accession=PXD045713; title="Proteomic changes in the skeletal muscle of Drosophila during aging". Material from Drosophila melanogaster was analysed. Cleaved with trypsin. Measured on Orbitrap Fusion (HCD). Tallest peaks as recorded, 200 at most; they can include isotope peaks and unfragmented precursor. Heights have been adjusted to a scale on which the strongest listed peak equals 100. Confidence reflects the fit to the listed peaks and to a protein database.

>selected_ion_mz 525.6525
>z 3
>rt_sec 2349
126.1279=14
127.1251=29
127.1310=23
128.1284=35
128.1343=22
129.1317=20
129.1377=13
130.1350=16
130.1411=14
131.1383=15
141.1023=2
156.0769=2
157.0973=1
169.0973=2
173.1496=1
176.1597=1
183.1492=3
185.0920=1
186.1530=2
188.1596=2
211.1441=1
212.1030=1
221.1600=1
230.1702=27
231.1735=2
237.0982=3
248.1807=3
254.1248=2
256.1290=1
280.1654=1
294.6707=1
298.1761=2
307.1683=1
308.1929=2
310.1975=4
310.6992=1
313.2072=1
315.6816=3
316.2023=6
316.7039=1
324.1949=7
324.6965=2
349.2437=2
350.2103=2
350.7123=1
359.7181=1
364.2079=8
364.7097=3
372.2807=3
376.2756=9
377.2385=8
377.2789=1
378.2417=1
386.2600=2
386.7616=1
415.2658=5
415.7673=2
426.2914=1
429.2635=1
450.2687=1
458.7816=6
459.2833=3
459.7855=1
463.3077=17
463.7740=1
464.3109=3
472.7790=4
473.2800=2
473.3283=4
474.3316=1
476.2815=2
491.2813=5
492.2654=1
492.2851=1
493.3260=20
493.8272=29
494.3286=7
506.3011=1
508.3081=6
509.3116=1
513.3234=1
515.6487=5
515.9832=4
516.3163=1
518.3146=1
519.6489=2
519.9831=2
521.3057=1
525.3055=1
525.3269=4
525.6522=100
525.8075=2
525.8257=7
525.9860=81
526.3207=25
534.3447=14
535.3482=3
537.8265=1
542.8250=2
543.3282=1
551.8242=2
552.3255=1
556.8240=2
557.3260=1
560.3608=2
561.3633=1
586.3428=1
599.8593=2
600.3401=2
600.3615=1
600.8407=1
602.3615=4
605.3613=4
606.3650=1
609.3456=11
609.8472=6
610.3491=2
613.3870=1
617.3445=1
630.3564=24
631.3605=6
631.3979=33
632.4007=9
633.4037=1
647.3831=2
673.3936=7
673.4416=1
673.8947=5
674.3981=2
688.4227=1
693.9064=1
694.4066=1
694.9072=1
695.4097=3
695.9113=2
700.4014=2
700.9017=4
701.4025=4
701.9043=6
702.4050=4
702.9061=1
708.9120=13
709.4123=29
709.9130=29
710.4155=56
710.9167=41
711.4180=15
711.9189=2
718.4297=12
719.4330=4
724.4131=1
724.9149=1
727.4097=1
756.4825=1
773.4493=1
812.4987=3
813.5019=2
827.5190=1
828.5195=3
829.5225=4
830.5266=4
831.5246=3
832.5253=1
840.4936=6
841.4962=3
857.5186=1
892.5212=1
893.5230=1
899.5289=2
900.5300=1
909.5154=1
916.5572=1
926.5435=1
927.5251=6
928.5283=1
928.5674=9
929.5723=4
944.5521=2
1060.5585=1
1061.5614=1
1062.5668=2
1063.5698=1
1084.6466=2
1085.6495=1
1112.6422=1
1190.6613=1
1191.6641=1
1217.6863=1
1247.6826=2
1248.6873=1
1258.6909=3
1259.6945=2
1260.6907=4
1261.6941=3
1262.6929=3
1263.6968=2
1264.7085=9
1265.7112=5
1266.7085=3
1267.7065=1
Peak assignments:
  376.28 y(1)
  463.31 y(2)
  534.34 y(3)
  631.40 y(4)
  316.20 y(4)++
  718.43 y(5)
  359.72 y(5)++
  928.57 y(7)
  599.86 y(9)++
  377.24 b(1)
  491.28 b(2)
  647.38 b(3)
  324.19 b(3)++
  857.52 b(5)
  429.26 b(5)++
  944.55 b(6)
  472.78 b(6)++
  521.31 b(7)++
  1112.64 b(8)
  556.82 b(8)++
  600.34 b(9)++
  613.39 y(4)-H2O
  630.36 b(3)-NH3
  315.68 b(3)-NH3++
  727.41 b(4)-NH3
  364.21 b(4)-NH3++
  840.49 b(5)-NH3
  926.54 b(6)-H2O
  927.53 b(6)-NH3
  463.77 b(6)-H2O++
  349.24 a(1)
  829.52 a(5)
  916.56 a(6)
  1084.65 a(8)
  519.65 prec-H2O+++
  525.65 prec+++
  256.13 int(SPA)
  280.17 int(PLS-H2O)
  298.18 int(PLS)
  230.17 tag ion
  126.13 reporter ion
  127.13 reporter ion
  127.13 reporter ion
  128.13 reporter ion
  128.13 reporter ion
  129.13 reporter ion
  129.14 reporter ion
  130.14 reporter ion
  130.14 reporter ion
  131.14 reporter ion
  231.17 tag ion M+1
  316.70 y(4)++ M+1
  324.70 b(3)++ M+1
  364.71 b(4)-NH3++ M+1
  377.28 y(1) M+1
  378.24 b(1) M+1
  464.31 y(2) M+1
  473.28 b(6)++ M+1
  492.29 b(2) M+1
  519.98 prec-H2O+++ M+1
  525.99 prec+++ M+1
  526.32 prec+++ M+2
  535.35 y(3) M+1
  557.33 b(8)++ M+1
  600.36 y(9)++ M+1
  600.84 b(9)++ M+1
  631.36 b(3)-NH3 M+1
  632.40 y(4) M+1
  633.40 y(4) M+2
  719.43 y(5) M+1
  830.53 a(5) M+1
  831.52 a(5) M+2
  832.53 a(5) M+3
  841.50 b(5)-NH3 M+1
  928.53 b(6)-NH3 M+1
  929.57 y(7) M+1
  1085.65 a(8) M+1
Interpretation: [TMT6plex]-FNRPLSPASK[TMT6plex] [firm]
Modifications: a TMT 6/10/11-plex tag on the N-terminus and a TMT 6/10/11-plex tag on K10
Chemical formula: C66[13C]8H121N17[15N]2O18
Calculated monoisotopic mass: 1573.9346 Da
Precursor mass error: +0.7 ppm
Backbone bonds with an ion: 8 of 9
Protein match: Cuticular protein 97Eb (Cpr97Eb, Q9VB81)
Taxon: Drosophila melanogaster